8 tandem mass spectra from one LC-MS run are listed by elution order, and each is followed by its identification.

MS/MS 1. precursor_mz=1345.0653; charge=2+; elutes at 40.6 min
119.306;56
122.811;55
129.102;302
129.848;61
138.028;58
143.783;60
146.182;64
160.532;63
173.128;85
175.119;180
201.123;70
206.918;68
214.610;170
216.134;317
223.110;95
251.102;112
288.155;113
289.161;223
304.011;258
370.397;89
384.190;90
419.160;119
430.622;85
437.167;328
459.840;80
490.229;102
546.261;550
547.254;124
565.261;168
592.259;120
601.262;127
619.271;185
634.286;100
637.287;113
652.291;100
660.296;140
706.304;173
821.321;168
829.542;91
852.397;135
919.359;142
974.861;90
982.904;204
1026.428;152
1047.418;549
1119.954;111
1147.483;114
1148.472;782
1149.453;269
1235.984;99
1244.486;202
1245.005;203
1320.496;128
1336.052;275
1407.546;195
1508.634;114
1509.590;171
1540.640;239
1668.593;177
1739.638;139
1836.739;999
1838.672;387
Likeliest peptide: TVSYGESKPAC[Carbamidomethyl]TSGDTPEC[Carbamidomethyl]N[Deamidated]QENR isolated at M+1 [85%]; another sequence or form [15%]
Explained peaks: 175.119 is y1, 289.161 is y2, 546.261 is y4, 821.321 is y6, 1047.418 is y8, 1148.472 is y9, 1320.496 is y11, 1407.546 is y12, 1668.593 is y14, 1739.638 is y15, 1836.739 is y16, 982.904 is y17²⁺, 1026.428 is y18²⁺, 1244.486 is y22²⁺, 201.123 is b2, 288.155 is b3, 637.287 is b6, 852.397 is b8, 1540.640 is b15, 1235.984 is y22-NH3²⁺, 490.229 is b5-H2O, 619.271 is b6-H2O, 706.304 is b7-H2O, 173.128 is a2, 1336.052 is parent-NH3²⁺, 216.134 is int SK, 223.110 is int SY-CO, 251.102 is int SY, 437.167 is int SYGE

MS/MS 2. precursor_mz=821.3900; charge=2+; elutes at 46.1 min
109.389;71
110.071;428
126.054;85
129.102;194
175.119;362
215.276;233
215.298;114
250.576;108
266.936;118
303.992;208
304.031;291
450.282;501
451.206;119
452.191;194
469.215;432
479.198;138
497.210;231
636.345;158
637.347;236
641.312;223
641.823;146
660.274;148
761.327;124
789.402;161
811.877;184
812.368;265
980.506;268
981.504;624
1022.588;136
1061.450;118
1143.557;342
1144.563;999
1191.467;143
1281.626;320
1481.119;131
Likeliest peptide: SGNTHYC[Carbamidomethyl]AIADFKR isolated at M+2 [90%]
Explained peaks: 175.119 is y1, 450.282 is y3, 636.345 is y5, 980.506 is y8, 1143.557 is y9, 497.210 is b5, 660.274 is b6, 479.198 is b5-H2O, 469.215 is a5, 811.877 is parent-NH3²⁺, 110.071 is H immonium, 637.347 is y5 isotope, 981.504 is y8 isotope, 1144.563 is y9 isotope

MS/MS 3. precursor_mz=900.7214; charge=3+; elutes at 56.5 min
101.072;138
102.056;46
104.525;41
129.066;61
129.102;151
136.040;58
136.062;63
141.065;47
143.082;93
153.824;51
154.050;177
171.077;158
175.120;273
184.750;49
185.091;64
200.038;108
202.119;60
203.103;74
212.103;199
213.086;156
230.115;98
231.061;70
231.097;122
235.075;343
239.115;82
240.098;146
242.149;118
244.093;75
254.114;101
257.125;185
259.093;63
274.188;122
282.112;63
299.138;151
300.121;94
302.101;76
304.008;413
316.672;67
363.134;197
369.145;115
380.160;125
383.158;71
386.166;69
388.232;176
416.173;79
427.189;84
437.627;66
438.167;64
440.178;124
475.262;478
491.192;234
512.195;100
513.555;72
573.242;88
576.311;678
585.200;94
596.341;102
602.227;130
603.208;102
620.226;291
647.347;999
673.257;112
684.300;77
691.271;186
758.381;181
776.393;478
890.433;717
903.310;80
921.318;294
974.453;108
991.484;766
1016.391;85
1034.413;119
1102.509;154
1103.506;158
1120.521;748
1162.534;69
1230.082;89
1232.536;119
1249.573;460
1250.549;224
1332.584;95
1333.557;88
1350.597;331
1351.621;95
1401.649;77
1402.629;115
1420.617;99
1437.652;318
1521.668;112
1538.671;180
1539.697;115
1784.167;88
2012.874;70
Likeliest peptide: SM[Oxidation]QQEAN[Deamidated]DIQTSTEETNEATSNVR [90%]
Explained peaks: 175.120 is y1, 274.188 is y2, 388.232 is y3, 475.262 is y4, 576.311 is y5, 647.347 is y6, 776.393 is y7, 890.433 is y8, 991.484 is y9, 1120.521 is y10, 1249.573 is y11, 1350.597 is y12, 1437.652 is y13, 235.075 is b2, 363.134 is b3, 491.192 is b4, 620.226 is b5, 691.271 is b6, 921.318 is b8, 1034.413 is b9, 758.381 is y7-H2O, 974.453 is y9-NH3, 1102.509 is y10-H2O, 1103.506 is y10-NH3, 1232.536 is y11-NH3, 1420.617 is y13-NH3, 1521.668 is y14-NH3, 171.077 is b2-CH4SO, 299.138 is b3-CH4SO, 602.227 is b5-H2O, 603.208 is b5-NH3, 673.257 is b6-H2O, 903.310 is b8-H2O, 1016.391 is b9-H2O, 202.119 is int QT-CO, 203.103 is int TE-CO, 212.103 is int QT-H2O, 213.086 is int TE-H2O, 230.115 is int QT, 231.061 is int N[Deamidated]D, 231.097 is int TE, 242.149 is int IQ, 244.093 is int NE, 257.125 is int QQ, 259.093 is int EE, 302.101 is int AN[Deamidated]D, 386.166 is int QQE, 101.072 is Q immonium, 102.056 is E immonium

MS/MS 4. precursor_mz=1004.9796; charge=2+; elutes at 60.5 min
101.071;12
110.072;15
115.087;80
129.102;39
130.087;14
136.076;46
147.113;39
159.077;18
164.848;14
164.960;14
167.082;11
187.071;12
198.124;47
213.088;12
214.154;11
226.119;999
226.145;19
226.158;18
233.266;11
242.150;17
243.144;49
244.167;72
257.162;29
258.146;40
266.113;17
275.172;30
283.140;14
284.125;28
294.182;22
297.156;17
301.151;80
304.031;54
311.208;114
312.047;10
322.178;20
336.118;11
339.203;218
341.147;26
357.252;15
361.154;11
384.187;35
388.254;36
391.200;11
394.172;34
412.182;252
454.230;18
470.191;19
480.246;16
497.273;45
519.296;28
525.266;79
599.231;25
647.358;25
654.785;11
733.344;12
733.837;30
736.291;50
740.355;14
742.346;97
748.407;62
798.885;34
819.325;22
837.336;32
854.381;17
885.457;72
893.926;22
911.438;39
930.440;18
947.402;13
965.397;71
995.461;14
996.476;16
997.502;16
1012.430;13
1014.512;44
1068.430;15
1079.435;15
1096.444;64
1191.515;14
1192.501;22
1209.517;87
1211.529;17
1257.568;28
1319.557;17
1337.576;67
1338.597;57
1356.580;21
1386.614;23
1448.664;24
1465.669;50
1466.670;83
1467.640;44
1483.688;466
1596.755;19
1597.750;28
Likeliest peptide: DAPQIPENEEHTQMLQK isolated at M+1 [99%]
Explained peaks: 147.113 is y1, 275.172 is y2, 388.254 is y3, 519.296 is y4, 647.358 is y5, 748.407 is y6, 885.457 is y7, 1014.512 is y8, 1257.568 is y10, 1386.614 is y11, 1483.688 is y12, 742.346 is y12²⁺, 1596.755 is y13, 798.885 is y13²⁺, 911.438 is y15²⁺, 187.071 is b2, 284.125 is b3, 412.182 is b4, 525.266 is b5, 129.102 is y1-H2O, 130.087 is y1-NH3, 257.162 is y2-H2O, 258.146 is y2-NH3, 996.476 is y8-H2O, 1465.669 is y12-H2O, 1466.670 is y12-NH3, 733.837 is y12-NH3²⁺, 266.113 is b3-H2O, 394.172 is b4-H2O, 733.344 is b7-H2O, 159.077 is a2, 384.187 is a4, 497.273 is a5, 995.461 is parent-H2O²⁺, 297.156 is int APQ, 339.203 is int PQI, 341.147 is int PEN, 361.154 is int TQM, 454.230 is int IPEN, 470.191 is int PENE, 599.231 is int PENEE, 736.291 is int PENEEH, 101.071 is Q immonium, 110.072 is H immonium, 1597.750 is y13 isotope

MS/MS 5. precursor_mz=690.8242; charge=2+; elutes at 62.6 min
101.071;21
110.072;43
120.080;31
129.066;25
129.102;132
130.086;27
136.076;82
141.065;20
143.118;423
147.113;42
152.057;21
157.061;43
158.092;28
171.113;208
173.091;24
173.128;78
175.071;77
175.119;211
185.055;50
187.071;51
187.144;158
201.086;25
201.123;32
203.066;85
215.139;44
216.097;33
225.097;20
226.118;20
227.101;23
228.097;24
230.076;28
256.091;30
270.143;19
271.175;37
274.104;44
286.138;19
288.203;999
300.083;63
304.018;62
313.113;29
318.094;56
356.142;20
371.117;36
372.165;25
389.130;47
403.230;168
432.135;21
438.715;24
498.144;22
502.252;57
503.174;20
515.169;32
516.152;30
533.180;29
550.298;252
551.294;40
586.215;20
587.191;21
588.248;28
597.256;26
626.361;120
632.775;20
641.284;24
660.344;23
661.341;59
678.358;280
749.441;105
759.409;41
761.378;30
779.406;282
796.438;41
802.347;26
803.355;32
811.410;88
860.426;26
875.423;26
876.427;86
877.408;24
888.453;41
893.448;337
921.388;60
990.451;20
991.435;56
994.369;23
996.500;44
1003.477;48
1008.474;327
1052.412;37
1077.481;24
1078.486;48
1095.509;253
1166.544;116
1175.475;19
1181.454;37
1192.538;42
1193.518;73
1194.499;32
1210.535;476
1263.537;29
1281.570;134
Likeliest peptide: VAN[Deamidated]SDNTQFDLR [99%]
Explained peaks: 175.119 is y1, 288.203 is y2, 403.230 is y3, 550.298 is y4, 678.358 is y5, 779.406 is y6, 893.448 is y7, 1008.474 is y8, 1095.509 is y9, 1210.535 is y10, 1281.570 is y11, 641.284 is y11²⁺, 171.113 is b2, 286.138 is b3, 158.092 is y1-NH3, 271.175 is y2-NH3, 660.344 is y5-H2O, 876.427 is y7-NH3, 438.715 is y7-NH3²⁺, 1078.486 is y9-NH3, 1193.518 is y10-NH3, 597.256 is y10-NH3²⁺, 632.775 is y11-NH3²⁺, 356.142 is b4-NH3, 143.118 is a2, 175.071 is int N[Deamidated]S-CO, 185.055 is int N[Deamidated]S-H2O, 187.071 is int AN[Deamidated], 203.066 is int N[Deamidated]S, 216.097 is int NT, 230.076 is int DN, 256.091 is int AN[Deamidated]S-H2O, 274.104 is int AN[Deamidated]S, 300.083 is int N[Deamidated]SD-H2O, 318.094 is int N[Deamidated]SD, 389.130 is int AN[Deamidated]SD, 432.135 is int N[Deamidated]SDN, 101.071 is Q immonium, 120.080 is F immonium

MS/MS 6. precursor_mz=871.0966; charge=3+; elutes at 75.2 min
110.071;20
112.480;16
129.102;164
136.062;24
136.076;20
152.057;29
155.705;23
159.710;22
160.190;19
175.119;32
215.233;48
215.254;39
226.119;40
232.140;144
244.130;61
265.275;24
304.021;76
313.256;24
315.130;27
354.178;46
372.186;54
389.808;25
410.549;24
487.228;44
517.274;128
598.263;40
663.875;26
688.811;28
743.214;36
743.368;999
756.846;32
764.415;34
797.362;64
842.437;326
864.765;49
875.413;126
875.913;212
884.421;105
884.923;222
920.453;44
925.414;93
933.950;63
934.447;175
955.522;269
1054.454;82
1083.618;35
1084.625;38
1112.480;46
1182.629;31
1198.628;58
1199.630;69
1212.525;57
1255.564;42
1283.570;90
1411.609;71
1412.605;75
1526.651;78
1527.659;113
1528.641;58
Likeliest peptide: GSADRYFQEGTAQDKLVPEGVEGR isolated at M+2 [99%]
Explained peaks: 175.119 is y1, 232.140 is y2, 517.274 is y5, 743.368 is y7, 372.186 is y7²⁺, 842.437 is y8, 955.522 is y9, 1083.618 is y10, 1198.628 is y11, 487.228 is b5, 797.362 is b7, 925.414 is b8, 1054.454 is b9, 1212.525 is b11, 1283.570 is b12, 1411.609 is b13, 1526.651 is b14, 884.421 is b16²⁺, 933.950 is b17²⁺, 598.263 is b11-NH3²⁺, 875.413 is b16-H2O²⁺, 875.913 is b16-NH3²⁺, 1255.564 is a12, 244.130 is int DK, 315.130 is int QEG, 136.076 is Y immonium, 884.923 is b16²⁺ isotope, 934.447 is b17²⁺ isotope, 1084.625 is y10 isotope, 1199.630 is y11 isotope, 1412.605 is b13 isotope, 1527.659 is b14 isotope

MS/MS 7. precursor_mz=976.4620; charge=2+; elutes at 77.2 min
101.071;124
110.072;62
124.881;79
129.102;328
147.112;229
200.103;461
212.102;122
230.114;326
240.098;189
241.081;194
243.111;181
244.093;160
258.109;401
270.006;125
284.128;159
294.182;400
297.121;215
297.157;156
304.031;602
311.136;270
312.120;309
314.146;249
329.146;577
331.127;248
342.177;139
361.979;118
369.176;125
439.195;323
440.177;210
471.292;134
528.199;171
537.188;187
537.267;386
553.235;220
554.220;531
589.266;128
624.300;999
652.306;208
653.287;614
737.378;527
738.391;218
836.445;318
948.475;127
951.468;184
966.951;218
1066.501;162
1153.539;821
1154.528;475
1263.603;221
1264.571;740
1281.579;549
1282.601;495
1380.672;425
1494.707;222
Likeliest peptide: QEAQNVQSDDVLSNEFK isolated at M+1 [99%]
Explained peaks: 147.112 is y1, 294.182 is y2, 537.267 is y4, 624.300 is y5, 737.378 is y6, 836.445 is y7, 951.468 is y8, 1066.501 is y9, 1153.539 is y10, 1281.579 is y11, 1380.672 is y12, 1494.707 is y13, 258.109 is b2, 329.146 is b3, 129.102 is y1-H2O, 1263.603 is y11-H2O, 1264.571 is y11-NH3, 240.098 is b2-H2O, 241.081 is b2-NH3, 311.136 is b3-H2O, 312.120 is b3-NH3, 439.195 is b4-H2O, 440.177 is b4-NH3, 553.235 is b5-H2O, 554.220 is b5-NH3, 652.306 is b6-H2O, 653.287 is b6-NH3, 101.071 is a1, 230.114 is a2, 966.951 is parent-H2O²⁺, 200.103 is int AQ, 243.111 is int QN, 244.093 is int NE, 314.146 is int AQN, 331.127 is int QSD, 342.177 is int QNV

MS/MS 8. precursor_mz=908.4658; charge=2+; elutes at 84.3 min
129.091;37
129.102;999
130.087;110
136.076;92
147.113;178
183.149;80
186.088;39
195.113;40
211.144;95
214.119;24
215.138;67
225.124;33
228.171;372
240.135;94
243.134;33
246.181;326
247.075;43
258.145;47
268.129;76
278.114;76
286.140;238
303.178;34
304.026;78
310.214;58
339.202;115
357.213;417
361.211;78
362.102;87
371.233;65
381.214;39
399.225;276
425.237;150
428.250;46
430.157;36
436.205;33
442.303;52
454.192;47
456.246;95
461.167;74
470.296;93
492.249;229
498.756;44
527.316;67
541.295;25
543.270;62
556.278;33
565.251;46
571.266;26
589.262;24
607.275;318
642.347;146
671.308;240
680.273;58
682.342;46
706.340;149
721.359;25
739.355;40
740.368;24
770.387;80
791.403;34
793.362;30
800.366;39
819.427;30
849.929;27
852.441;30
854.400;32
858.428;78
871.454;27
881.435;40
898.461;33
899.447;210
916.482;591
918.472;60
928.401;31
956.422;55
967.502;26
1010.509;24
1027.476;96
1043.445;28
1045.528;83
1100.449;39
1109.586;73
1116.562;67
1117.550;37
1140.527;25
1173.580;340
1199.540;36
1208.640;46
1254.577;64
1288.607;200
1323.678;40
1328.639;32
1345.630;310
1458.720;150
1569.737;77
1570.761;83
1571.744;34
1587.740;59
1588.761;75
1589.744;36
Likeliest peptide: VKELGN[Deamidated]GAEPLVDMDVK isolated at M+1 [90%]
Explained peaks: 147.113 is y1, 246.181 is y2, 361.211 is y3, 492.249 is y4, 607.275 is y5, 706.340 is y6, 819.427 is y7, 916.482 is y8, 1045.528 is y9, 1116.562 is y10, 1173.580 is y11, 1288.607 is y12, 1345.630 is y13, 1458.720 is y14, 1587.740 is y15, 858.428 is y16²⁺, 228.171 is b2, 357.213 is b3, 470.296 is b4, 527.316 is b5, 642.347 is b6, 899.447 is b9, 498.756 is b10²⁺, 1109.586 is b11, 1208.640 is b12, 1323.678 is b13, 1569.737 is b15, 129.102 is y1-H2O, 130.087 is y1-NH3, 589.262 is y5-H2O, 898.461 is y8-H2O, 211.144 is b2-NH3, 339.202 is b3-H2O, 682.342 is b7-NH3, 881.435 is b9-H2O, 442.303 is a4, 871.454 is a9, 215.138 is int EL-CO, 225.124 is int EL-H2O, 240.135 is int KE-H2O, 243.134 is int EL, 247.075 is int DM, 258.145 is int KE, 286.140 is int LGN[Deamidated], 310.214 is int PLV, 362.102 is int DMD, 425.237 is int PLVD, 428.250 is int KELG, 461.167 is int VDMD, 556.278 is int PLVDM, 671.308 is int PLVDMD

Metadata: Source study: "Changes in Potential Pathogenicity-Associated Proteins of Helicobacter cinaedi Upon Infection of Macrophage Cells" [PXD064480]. The biological material was derived from Helicobacter cinaedi CCUG 18818 = ATCC BAA-847. Digested with trypsin. Acquired on Q Exactive HF.